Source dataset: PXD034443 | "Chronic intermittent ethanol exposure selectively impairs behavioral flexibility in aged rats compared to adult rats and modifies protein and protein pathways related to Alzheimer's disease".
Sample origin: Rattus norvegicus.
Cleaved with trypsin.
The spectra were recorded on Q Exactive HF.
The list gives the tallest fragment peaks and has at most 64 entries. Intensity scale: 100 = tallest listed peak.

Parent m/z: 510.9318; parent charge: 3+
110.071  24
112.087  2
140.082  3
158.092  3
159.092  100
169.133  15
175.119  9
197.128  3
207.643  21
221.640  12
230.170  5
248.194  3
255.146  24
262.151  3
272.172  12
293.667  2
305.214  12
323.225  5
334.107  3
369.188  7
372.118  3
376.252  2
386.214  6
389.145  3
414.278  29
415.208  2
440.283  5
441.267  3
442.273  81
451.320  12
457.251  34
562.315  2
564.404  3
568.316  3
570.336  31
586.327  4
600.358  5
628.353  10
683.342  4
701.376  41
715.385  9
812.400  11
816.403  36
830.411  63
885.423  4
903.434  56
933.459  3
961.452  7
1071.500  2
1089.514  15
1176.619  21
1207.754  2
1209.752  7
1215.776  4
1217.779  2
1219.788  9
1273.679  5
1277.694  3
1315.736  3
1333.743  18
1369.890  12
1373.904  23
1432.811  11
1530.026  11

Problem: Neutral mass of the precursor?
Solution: It is 1529.774 Da, since (m/z − 1.00728) × 3 gives that value.

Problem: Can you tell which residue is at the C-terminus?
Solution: R (arginine).

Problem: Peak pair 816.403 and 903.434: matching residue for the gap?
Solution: The gap equals 87.031 and corresponds to serine (S), which has a residue mass of 87.032.

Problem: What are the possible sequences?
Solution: (tmtpro)-HWSDMLANPR (confidence 99%)

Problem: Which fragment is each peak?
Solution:
175.119  y1
272.172  y2
386.214  y3
457.251  y4
570.336  y5
701.376  y6
816.403  y7
903.434  y8
1089.514  y9
442.273  b1
221.640  b1^2
628.353  b2
715.385  b3
830.411  b4
961.452  b5
158.092  y1-NH3
255.146  y2-NH3
369.188  y3-NH3
885.423  y8-H2O
1071.500  y9-H2O
812.400  b4-H2O
414.278  a1
600.358  a2
933.459  a5
334.107  internal SDM
389.145  internal WSD
110.071  imm(H)
112.087  imm(R-NH3)
159.092  imm(W)
305.214  whole tag

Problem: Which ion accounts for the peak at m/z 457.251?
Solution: That peak, m/z 457.251, is y4: the last 4 residues (ANPR), charge 1+.

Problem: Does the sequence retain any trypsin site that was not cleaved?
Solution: None present.

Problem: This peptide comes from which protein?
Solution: Synaptotagmin-1 (Syt1, P21707), residues 389 to 398 (shared; other genes: 1).